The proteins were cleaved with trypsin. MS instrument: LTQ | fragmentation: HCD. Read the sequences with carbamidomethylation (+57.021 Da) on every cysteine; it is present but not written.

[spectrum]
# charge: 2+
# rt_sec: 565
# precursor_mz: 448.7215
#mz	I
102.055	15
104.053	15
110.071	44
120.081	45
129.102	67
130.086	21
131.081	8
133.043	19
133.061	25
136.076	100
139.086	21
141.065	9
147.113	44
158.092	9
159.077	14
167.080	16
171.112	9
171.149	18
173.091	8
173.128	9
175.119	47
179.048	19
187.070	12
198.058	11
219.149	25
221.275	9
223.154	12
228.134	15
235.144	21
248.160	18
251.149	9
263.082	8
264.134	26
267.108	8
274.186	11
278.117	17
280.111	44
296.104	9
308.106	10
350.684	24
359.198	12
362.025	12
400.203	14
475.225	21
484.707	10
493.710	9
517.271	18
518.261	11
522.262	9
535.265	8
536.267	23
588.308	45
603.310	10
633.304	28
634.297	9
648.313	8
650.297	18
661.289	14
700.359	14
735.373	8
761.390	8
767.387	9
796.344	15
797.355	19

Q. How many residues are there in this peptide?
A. 8 residues long.

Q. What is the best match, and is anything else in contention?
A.
#1 VFDADTTK | near certain, 99%

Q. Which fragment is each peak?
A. 120.081 imm. F, 129.102 y1-H2O, 130.086 y1-NH3, 147.113 y1, 219.149 a2, 248.160 y2, 517.271 y5-H2O, 535.265 y5, 650.297 y6, 797.355 y7